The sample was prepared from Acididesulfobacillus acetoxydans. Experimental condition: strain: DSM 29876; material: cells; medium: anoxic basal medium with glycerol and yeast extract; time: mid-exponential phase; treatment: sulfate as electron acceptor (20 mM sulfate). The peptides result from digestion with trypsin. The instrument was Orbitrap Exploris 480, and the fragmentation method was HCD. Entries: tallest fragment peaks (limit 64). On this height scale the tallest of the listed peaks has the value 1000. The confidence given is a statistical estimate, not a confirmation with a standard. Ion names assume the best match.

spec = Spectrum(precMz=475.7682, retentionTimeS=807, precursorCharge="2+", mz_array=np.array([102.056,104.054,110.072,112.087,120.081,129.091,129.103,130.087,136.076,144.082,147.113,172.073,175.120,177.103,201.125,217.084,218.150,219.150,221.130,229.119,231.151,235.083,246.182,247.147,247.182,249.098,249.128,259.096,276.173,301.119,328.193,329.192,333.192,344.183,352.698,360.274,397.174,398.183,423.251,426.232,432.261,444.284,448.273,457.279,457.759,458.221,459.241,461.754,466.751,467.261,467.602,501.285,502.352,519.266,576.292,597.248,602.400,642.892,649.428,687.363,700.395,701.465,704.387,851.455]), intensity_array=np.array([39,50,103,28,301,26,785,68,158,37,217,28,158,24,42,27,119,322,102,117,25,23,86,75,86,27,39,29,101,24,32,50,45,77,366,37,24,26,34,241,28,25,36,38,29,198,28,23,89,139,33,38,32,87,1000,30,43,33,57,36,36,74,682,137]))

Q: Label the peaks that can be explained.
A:
175.12: y1 +R
333.19: y3 +SA
519.27: y4 +W
576.29: y5 +G
704.39: y6 +K
352.70: y6++
851.46: y7 +F
426.23: y7++
247.15: b2 +VF
432.26: b4 +KG
687.36: b6-H2O
344.18: b6-H2O++
219.15: a2
276.17: int(FK)
112.09: immonium R-NH3
120.08: immonium F

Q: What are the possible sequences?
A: VFKGWSAR
Assignment confidence: very high

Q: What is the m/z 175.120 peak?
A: The identity of the m/z 175.120 peak is y1: the last residue (R), charge 1+.